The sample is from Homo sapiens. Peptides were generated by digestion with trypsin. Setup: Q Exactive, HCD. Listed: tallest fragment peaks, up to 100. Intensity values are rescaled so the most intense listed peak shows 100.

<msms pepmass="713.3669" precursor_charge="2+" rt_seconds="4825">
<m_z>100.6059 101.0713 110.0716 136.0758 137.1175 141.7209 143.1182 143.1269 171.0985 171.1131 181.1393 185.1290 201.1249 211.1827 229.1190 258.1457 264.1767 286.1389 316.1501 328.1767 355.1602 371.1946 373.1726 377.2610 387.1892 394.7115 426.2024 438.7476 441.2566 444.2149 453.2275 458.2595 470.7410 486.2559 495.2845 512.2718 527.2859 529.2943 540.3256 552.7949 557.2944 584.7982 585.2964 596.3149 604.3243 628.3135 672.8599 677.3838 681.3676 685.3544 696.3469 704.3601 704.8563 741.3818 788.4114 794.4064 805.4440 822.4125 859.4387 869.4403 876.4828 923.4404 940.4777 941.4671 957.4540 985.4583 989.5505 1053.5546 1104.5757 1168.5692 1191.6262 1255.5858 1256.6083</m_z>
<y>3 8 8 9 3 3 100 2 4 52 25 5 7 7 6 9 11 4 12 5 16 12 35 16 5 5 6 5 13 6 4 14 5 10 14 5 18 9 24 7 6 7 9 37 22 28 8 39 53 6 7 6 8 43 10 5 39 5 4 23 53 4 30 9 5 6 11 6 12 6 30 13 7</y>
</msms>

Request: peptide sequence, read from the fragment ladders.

The uncharged mass of the precursor at m/z 713.3669 (2+) is 1424.719 Da.

The y series is read from the C-terminus and starts from water plus a proton (19.018):
y1 181.1393: +162.1215 = R(+6.02)
y2 328.1767: +147.0374 = M(+15.99)
y3 441.2566: +113.0799 = L/I
y4 604.3243: +163.0677 = Y
y5 741.3818: +137.0575 = H
y6 869.4403: +128.0585 = Q
y7 940.4777: +71.0374 = A
y8 1053.5546: +113.0769 = L/I
Mass difference, last y ion to MH+: 372.17 = a mass that would fit W + W

The b ladder begins at 1.007 (a proton) and is read from the N-terminus:
b2 171.1131: +170.1058 = a gap that could be A + V, or G + L/I
b3 258.1457: +87.0326 = S
b4 373.1726: +115.0269 = D
b5 486.2559: +113.0833 = L/I
b6 557.2944: +71.0385 = A
b7 685.3544: +128.0600 = Q
b8 822.4125: +137.0581 = H

Putting the steps together: [170.1058 Da]SDLAQHYLM(+15.99)R(+6.02). This is not a full sequence. I and L are not distinguished.

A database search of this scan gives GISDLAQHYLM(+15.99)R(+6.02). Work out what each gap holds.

- GI: calculated 170.106, observed 170.1058
The peptide's calculated mass is 1424.718 Da.

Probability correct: 99%
Labelled peaks: y_1 = 181.1393; y_2 = 328.1767; y_3 = 441.2566; y_4 = 604.3243; y_5 = 741.3818; y_6 = 869.4403; y_7 = 940.4777; y_7++ = 470.7410; y_8 = 1053.5546; y_8++ = 527.2859; y_9++ = 584.7982; y_10++ = 628.3135; b_2 = 171.1131; b_3 = 258.1457; b_4 = 373.1726; b_5 = 486.2559; b_6 = 557.2944; b_7 = 685.3544; b_8 = 822.4125; y_2-CH4SO = 264.1767; y_3-CH4SO = 377.2610; y_4-CH4SO = 540.3256; y_5-CH4SO = 677.3838; y_6-CH4SO = 805.4440; y_7-CH4SO = 876.4828; y_8-CH4SO++ = 495.2845; y_9-CH4SO++ = 552.7949; y_10-CH4SO = 1191.6262; y_10-CH4SO++ = 596.3149; b_4-H2O = 355.1602; a_2 = 143.1182; a_5 = 458.2595; prec-CH4SO++ = 681.3676; prec-H2O++ = 704.3601; prec-NH3++ = 704.8563; int(LA) = 185.1290; int(IS) = 201.1249; int(DL) = 229.1190; int(ISD) = 316.1501; int(SDLA) = 387.1892; immonium Q = 101.0713; immonium H = 110.0716; immonium Y = 136.0758; y_9++ iso1 = 585.2964